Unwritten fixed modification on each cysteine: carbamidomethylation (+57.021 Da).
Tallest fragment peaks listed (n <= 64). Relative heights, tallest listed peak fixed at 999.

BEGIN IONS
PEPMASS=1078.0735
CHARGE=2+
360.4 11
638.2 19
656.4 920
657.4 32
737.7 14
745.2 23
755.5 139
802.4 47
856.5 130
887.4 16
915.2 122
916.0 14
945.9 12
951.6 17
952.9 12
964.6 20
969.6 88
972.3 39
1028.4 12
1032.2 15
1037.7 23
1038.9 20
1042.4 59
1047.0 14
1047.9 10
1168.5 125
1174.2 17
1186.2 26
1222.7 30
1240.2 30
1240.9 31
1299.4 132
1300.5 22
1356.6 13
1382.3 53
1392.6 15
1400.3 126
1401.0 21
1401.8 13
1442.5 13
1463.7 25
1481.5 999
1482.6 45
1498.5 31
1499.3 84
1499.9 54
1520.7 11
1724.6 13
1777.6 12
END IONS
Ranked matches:
- [Gln->pyro-Glu]-QTFEQQGIGTLLTVPGAAGGVK, probability 0.90
Modified residues: cyclisation to pyroglutamate on the N-terminus | Molecular formula: C96H155N25O31 | Calculated mass: 2154.1321 Da | Error: +0.2 ppm | Matched intensity: 50% | Bond coverage: 7 of 21 | Protein: Purine biosynthesis transcriptional repressor PurR (purR, P37551)
Identified fragments:
- y8, 656.4
- y9, 755.5
- b12, 1299.4
- y10, 856.5
- b11-H2O, 1168.5
- b8, 915.2
- y11, 969.6
- b14, 1499.9
- b7, 802.4
- y8 13C, 657.4
- y14, 1240.9
- y14-H2O, 1222.7
- b6, 745.2
- b12 13C, 1300.5

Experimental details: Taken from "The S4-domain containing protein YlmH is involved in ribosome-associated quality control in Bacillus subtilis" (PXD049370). Source species: Bacillus subtilis subsp. subtilis str. 168. Sample details: strain: 168; material: cells; medium: LB; extract: anti-FLAG affinity pull-down, in-gel tryptic digest. Proteins were subjected to digestion with trypsin. Which instrument? Q Exactive Plus. Fragment tolerance: 0.5 m/z.